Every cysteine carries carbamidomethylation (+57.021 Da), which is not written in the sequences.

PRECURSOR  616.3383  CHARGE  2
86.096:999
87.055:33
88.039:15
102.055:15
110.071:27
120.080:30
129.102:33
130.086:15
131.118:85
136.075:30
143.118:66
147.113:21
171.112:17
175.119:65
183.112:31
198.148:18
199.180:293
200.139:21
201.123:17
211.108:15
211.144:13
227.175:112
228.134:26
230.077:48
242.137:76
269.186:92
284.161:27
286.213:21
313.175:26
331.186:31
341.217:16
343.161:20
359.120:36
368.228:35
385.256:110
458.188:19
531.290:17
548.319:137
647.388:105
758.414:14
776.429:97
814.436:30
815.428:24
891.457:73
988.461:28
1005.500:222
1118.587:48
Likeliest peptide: ILNDEVYPLR, probability 99%
Molecular formula: C56H90N14O17 | Calculated mass: 1230.6608 Da | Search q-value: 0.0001
Interpreted peaks: 175.119 [y1]; 385.256 [y3]; 548.319 [y4]; 647.388 [y5]; 776.429 [y6]; 891.457 [y7]; 1005.500 [y8]; 1118.587 [y9]; 227.175 [b2]; 341.217 [b3]; 368.228 [y3-NH3]; 531.290 [y4-NH3]; 758.414 [y6-H2O]; 199.180 [a2]; 200.139 [internal-LN-CO]; 211.144 [internal-PL]; 228.134 [internal-LN]; 230.077 [internal-ND]; 343.161 [internal-LND]; 359.120 [internal-NDE]; 458.188 [internal-NDEV]; 86.096 [imm L/I]; 87.055 [imm N]; 88.039 [imm D]; 102.055 [imm E]; 136.075 [imm Y]

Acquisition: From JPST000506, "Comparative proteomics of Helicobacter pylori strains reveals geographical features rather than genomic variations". The study profiles the whole proteomes of 7 Helicobacter pylori strains by LC-MS/MS. It searches the data against a non-redundant tryptic peptide database built from 52 sequenced H. pylori genomes, so that strains without a sequenced genome can also be analysed. Strains are clustered by proteome profile and compared with genome-based clustering, and phosphorylation sites are identified. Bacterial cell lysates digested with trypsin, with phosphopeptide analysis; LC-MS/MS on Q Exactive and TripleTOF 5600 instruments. Conditions of this sample: organism: Helicobacter pylori. Protease for the digest: trypsin.